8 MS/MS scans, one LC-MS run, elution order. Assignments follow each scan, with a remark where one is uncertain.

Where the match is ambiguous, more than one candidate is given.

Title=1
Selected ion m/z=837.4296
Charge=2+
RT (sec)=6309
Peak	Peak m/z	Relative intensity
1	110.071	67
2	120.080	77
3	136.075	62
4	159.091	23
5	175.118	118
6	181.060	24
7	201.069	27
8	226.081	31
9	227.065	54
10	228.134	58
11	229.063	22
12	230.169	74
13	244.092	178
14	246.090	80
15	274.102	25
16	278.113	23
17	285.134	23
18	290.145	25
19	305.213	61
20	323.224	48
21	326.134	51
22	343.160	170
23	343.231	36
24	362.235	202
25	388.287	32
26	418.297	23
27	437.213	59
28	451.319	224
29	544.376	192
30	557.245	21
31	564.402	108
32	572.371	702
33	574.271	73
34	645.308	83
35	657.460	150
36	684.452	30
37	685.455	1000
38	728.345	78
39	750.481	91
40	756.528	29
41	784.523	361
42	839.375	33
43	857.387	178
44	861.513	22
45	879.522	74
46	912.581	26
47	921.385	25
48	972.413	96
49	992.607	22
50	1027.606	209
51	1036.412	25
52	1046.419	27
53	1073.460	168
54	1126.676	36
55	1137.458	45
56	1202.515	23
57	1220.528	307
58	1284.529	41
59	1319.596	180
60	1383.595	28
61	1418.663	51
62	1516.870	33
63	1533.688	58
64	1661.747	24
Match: MNYSDAIEWLK[TMTpro] [90%]
Assigned peaks: 136.075 immonium Y; 159.091 immonium W; 229.063 b2-NH3; 246.090 b2; 305.213 whole tag; 451.319 y1; 564.402 y2; 750.481 y3; 861.513 y4-H2O; 879.522 y4; 992.607 y5

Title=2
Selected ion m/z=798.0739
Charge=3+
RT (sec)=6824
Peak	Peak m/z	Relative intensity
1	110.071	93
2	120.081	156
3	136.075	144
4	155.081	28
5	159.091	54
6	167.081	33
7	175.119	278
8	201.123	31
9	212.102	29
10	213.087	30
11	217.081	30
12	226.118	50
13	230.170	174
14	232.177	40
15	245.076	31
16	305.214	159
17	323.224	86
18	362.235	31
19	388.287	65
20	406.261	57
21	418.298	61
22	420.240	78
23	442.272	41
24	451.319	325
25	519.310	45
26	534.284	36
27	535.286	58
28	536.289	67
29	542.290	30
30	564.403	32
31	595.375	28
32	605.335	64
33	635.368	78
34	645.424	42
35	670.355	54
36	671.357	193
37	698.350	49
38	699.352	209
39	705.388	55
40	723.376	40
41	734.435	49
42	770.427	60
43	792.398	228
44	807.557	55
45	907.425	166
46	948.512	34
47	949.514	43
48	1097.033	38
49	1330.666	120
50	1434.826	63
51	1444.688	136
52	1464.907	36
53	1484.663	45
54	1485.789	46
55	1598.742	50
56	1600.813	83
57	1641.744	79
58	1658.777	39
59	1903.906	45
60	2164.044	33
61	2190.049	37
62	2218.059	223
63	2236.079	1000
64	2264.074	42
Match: [TMTpro]-TTQVPQYILDDFIQNDR plus a sodium ion in place of a proton (+21.982 Da), site not determined [40%]
Assigned peaks: 120.081 immonium F; 136.075 immonium Y; 175.119 y1; 305.214 whole tag; 406.261 b1; 635.368 b3; 734.435 b4; 792.398 y6; 907.425 y7; 1485.789 b10; 1600.813 b11; 1641.744 y13-NH3; 1658.777 y13

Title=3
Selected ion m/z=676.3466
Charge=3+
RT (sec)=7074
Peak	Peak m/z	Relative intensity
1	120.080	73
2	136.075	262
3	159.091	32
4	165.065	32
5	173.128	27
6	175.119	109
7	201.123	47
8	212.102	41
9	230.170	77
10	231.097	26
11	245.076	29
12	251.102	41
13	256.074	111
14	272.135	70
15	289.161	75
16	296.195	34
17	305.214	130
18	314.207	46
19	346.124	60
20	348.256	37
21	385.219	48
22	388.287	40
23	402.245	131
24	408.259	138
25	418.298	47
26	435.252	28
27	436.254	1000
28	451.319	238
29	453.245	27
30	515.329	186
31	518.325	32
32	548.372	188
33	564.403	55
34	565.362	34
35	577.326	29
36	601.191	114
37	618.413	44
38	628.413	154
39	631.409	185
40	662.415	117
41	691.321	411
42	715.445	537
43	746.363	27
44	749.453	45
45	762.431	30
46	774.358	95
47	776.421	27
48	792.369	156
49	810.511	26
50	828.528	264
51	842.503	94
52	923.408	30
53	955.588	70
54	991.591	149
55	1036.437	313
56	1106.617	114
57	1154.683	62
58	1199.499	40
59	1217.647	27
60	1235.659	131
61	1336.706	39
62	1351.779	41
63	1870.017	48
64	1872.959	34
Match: [TMTpro]-MP[Oxidation]C[Carbamidomethyl]T[Dehydrated]EDYLSLILNR [85%]
Assigned peaks: 136.075 immonium Y; 173.128 internal-LS-CO; 175.119 y1; 201.123 internal-LS; 245.076 internal-ED; 272.135 y2-NH3; 289.161 y2; 296.195 internal-LSL-H2O; 305.214 whole tag; 314.207 internal-LSL; 385.219 y3-NH3; 402.245 y3; 408.259 a1; 436.254 b1; 515.329 y4; 601.191 internal-P[Oxidation]C[Carbamidomethyl]T[Dehydrated]ED; 628.413 y5; 691.321 b3-H2O; 715.445 y6; 774.358 b4-H2O; 792.369 b4; 810.511 y7-H2O; 828.528 y7; 991.591 y8; 1036.437 b6; 1106.617 y9; 1199.499 b7; 1217.647 y10-H2O; 1235.659 y10

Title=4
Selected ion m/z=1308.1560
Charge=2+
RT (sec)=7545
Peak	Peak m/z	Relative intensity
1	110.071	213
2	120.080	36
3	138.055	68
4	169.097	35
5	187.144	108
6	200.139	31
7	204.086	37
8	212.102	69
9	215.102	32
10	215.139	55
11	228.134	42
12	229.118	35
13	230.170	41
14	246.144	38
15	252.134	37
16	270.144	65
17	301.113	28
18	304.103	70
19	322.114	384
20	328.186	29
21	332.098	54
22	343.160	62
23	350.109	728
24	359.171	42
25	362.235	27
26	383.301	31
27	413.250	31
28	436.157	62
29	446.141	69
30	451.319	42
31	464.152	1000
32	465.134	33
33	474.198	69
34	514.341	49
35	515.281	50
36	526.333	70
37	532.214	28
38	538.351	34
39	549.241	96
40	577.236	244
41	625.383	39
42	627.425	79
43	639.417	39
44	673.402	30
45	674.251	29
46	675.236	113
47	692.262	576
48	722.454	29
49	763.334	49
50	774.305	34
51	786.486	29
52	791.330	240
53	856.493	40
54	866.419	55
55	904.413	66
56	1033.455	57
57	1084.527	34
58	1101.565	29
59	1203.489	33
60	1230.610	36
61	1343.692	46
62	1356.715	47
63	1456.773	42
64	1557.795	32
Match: [TMTpro]-GPEYDAFLDEFMEAASSK[TMTpro] [40%]; alternatively [TMTpro]-NQEADLRASRHMAAVGGQDER [10%]
Different peptides fit this precursor.
Assigned peaks (top candidate): 120.080 immonium F; 362.235 b1; 451.319 y1; 538.351 y2; 625.383 y3; 866.419 b5; 1084.527 b7

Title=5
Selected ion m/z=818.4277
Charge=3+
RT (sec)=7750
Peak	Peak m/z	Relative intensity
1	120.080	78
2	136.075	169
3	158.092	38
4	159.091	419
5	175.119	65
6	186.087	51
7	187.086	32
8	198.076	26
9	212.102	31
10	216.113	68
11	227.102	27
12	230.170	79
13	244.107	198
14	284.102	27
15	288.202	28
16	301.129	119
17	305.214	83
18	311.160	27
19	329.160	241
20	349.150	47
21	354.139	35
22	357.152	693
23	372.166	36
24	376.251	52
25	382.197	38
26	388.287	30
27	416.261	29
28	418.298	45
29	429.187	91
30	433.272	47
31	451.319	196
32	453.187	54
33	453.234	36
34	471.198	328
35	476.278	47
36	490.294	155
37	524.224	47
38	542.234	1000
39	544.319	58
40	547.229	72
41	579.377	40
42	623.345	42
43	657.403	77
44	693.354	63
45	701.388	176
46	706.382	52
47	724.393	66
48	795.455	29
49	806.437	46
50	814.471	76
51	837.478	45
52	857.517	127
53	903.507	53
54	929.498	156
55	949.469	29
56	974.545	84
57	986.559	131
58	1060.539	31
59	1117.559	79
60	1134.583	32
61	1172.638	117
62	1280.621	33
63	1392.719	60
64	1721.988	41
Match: [TMTpro]-AGGPNLDMGYWESLLQQLR picked at isotope +1 [99%]
Assigned peaks: 136.075 immonium Y; 158.092 y1-NH3; 159.091 immonium W; 175.119 y1; 212.102 internal-GGP; 288.202 y2; 305.214 whole tag; 376.251 b1; 416.261 y3; 433.272 b2; 490.294 b3; 544.319 y4; 657.403 y5; 701.388 b5; 814.471 b6; 857.517 y7; 929.498 b7; 986.559 y8; 1060.539 b8; 1117.559 b9; 1172.638 y9; 1280.621 b10; 1392.719 y11

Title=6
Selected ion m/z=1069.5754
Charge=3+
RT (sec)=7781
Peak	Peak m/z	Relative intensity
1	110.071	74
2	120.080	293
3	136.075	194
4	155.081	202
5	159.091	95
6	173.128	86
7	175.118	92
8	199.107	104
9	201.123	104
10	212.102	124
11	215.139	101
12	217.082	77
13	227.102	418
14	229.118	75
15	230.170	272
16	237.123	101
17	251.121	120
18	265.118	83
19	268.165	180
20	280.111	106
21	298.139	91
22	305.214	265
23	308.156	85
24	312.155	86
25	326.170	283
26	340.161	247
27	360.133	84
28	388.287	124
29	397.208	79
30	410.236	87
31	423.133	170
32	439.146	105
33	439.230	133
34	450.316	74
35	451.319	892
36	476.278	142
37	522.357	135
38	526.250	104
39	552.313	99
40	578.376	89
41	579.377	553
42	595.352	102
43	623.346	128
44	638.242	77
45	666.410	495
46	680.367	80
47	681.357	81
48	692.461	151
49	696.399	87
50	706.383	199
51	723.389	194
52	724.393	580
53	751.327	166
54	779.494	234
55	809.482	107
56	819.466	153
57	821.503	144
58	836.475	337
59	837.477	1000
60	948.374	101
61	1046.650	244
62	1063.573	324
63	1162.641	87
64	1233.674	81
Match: FMC[Carbamidomethyl]AQLPNQVLESISIIDTPGILSGAK[TMTpro] [90%]
Assigned peaks: 120.080 immonium F; 251.121 a2; 268.165 internal-PGI; 305.214 whole tag; 340.161 internal-PNQ; 360.133 internal-C[Carbamidomethyl]AQ; 439.146 b3; 439.230 internal-PNQV; 451.319 y1; 522.357 y2; 552.313 internal-PNQVL; 579.377 y3; 638.242 b5; 666.410 y4; 681.357 internal-PNQVLE; 751.327 b6; 779.494 y5; 1046.650 y8; 1063.573 parent-H2O^3+

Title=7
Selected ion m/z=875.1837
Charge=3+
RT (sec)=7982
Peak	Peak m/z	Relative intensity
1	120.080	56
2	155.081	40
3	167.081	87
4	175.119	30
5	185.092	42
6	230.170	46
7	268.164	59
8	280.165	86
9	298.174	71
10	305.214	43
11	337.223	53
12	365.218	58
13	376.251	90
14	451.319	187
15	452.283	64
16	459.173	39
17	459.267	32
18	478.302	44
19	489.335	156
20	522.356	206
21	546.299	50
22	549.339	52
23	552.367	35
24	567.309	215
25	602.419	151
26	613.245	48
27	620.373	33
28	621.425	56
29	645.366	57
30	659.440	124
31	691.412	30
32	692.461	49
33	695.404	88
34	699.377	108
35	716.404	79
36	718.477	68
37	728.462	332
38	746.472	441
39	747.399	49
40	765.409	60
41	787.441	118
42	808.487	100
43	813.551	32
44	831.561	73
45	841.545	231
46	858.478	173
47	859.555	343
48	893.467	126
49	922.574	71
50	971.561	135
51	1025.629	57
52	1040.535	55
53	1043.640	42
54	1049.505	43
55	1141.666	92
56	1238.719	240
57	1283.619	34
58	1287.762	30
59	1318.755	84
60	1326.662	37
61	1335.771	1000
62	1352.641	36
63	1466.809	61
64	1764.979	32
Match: [TMTpro]-ALLGSIPSLMPPGLLAAAVSGLGGR picked at isotope +1 [99%]
Assigned peaks: 155.081 internal-PG; 167.081 internal-PS-H2O; 175.119 y1; 185.092 internal-PS; 268.164 internal-PGL; 280.165 internal-SIP-H2O; 298.174 internal-SIP; 305.214 whole tag; 365.218 internal-PPGL; 376.251 b1; 452.283 internal-PGLLA; 459.267 y5; 478.302 internal-PPGLL; 489.335 b2; 546.299 y6; 549.339 internal-PPGLLA; 602.419 b3; 645.366 y7; 659.440 b4; 699.377 y8-NH3; 716.404 y8; 718.477 a5; 728.462 b5-H2O; 746.472 b5; 787.441 y9; 831.561 a6; 841.545 b6-H2O; 858.478 y10; 859.555 b6; 971.561 y11; 1025.629 b8-H2O; 1043.640 b8; 1141.666 y13; 1238.719 y14; 1287.762 b10; 1318.755 y15-NH3; 1335.771 y15; 1466.809 y16

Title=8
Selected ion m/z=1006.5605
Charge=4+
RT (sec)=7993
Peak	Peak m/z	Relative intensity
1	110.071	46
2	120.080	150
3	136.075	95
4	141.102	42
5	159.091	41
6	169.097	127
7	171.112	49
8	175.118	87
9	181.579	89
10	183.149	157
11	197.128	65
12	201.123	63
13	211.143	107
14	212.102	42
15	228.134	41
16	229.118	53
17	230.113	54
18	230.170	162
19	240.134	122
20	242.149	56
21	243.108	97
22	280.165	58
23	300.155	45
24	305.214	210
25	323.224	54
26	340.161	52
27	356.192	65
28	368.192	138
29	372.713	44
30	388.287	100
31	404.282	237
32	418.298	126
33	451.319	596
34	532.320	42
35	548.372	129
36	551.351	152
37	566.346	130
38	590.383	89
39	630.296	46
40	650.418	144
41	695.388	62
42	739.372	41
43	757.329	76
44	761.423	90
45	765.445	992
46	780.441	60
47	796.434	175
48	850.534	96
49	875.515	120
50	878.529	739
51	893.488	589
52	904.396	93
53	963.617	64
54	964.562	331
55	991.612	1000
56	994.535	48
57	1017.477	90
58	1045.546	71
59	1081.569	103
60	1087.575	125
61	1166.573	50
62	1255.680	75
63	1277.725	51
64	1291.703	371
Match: [TMTpro]-VFVDLLPAAQC[Carbamidomethyl]TQFINQLLGVVPLSTPTEDK[TMTpro] picked at isotope +1 [90%]
Assigned peaks: 120.080 immonium F; 141.102 internal-PA-CO; 169.097 internal-PA; 171.112 internal-LG; 183.149 internal-LP-CO; 197.128 internal-VP; 201.123 internal-LS; 211.143 internal-LP; 212.102 internal-TQ-H2O; 228.134 internal-IN; 229.118 internal-DL; 230.113 internal-TQ; 240.134 internal-PAA; 242.149 internal-QL; 243.108 internal-NQ; 300.155 internal-TPT; 305.214 whole tag; 356.192 internal-INQ; 368.192 internal-PAAQ; 404.282 b1; 451.319 y1; 551.351 b2; 566.346 y2; 650.418 b3; 695.388 y3; 765.445 b4; 796.434 y4; 850.534 a5; 878.529 b5; 893.488 y5; 963.617 a6; 991.612 b6; 994.535 y6; 1081.569 y7; 1291.703 y9

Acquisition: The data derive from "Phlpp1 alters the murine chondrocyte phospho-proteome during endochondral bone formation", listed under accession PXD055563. Derived from Mus musculus. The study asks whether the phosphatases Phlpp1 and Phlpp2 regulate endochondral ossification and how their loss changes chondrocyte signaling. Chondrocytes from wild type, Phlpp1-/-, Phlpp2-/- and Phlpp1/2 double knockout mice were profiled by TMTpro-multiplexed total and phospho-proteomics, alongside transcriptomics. Experimental condition: material: chondrocytes; extract: total protein (unenriched); fraction: 01. Digestion was done with trypsin. Spectra from Orbitrap Fusion Lumos.